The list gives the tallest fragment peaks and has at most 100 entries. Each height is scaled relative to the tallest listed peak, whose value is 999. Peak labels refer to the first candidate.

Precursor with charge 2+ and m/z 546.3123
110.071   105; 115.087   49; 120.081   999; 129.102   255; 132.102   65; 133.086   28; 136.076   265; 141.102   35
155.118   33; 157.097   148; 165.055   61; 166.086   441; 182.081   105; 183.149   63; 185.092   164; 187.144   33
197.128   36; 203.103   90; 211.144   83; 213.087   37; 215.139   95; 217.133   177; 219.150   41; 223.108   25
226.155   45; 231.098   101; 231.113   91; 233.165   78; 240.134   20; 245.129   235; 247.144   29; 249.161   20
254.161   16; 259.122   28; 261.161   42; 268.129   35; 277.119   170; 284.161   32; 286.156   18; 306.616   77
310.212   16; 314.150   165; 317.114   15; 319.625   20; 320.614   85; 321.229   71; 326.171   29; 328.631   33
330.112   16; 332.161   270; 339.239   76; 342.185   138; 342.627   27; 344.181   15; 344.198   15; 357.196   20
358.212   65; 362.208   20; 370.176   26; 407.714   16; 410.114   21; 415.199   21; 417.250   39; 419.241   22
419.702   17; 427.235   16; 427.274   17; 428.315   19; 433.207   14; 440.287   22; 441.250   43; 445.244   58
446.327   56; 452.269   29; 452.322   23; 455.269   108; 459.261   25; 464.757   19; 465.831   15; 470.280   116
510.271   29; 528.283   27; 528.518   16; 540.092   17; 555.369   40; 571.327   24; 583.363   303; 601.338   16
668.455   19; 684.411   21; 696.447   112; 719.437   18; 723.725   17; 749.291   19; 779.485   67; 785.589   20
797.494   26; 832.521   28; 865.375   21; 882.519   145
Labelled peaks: {"120.081": "F immonium", "166.086": "y1", "583.363": "b5", "277.119": "y2-18", "342.185": "int(PIM)", "470.280": "b4", "696.447": "b6", "455.269": "int(PIMI)", "339.239": "b3", "321.229": "b3-18", "779.485": "b7-18", "226.155": "b2", "555.369": "a5", "326.171": "int(ITE-18)", "452.269": "b4-18", "797.494": "b7", "459.261": "int(MIIT)", "668.455": "a6", "344.181": "int(ITE)"}
Best hit: KPIMIITEF 99%
Chemical formula: C52H86N10O13S
Bonds covered: 7 of 8
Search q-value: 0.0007
Protein: Ephrin type-A receptor 1 (EPHA1, P21709)
Location: 696-704
Taxon: Homo sapiens

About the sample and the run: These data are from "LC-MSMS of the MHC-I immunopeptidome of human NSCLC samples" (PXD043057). Sampled organism(s): Homo sapiens. Experimental condition: material: lung tumor tissue; clinical group: non-small cell lung carcinoma; extract: MHC class I immunoprecipitation (W6/32), eluted peptides. Protease: none. The peptides were measured on orbitrap.